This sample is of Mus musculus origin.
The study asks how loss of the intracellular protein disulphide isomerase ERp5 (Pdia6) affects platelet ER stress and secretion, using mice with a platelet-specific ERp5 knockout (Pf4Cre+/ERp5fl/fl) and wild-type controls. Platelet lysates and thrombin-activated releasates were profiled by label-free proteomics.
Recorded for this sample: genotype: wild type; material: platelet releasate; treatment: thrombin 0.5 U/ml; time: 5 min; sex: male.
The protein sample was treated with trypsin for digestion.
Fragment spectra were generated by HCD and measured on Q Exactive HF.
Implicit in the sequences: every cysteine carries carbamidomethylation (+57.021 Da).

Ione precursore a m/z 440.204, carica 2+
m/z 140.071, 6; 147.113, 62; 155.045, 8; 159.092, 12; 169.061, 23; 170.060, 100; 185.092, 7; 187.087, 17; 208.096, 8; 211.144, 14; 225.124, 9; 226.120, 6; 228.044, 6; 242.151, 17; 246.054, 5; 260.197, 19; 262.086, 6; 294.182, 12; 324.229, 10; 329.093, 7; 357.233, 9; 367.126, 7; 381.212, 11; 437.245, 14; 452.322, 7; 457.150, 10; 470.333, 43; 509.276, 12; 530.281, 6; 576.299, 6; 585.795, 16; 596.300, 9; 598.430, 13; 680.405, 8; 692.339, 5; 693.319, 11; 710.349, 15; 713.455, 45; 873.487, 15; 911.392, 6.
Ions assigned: 147.113 is y1, 159.092 is Imm-W, 294.182 is y2, 381.212 is y3, 509.276 is y5, 596.300 is y6, 693.319 is y7
Peptide: WN[-17.0265]SGASFK
Posterior probability: 70%
Close rivals: other (prob. 30%)
Observed mass: 878.393 Da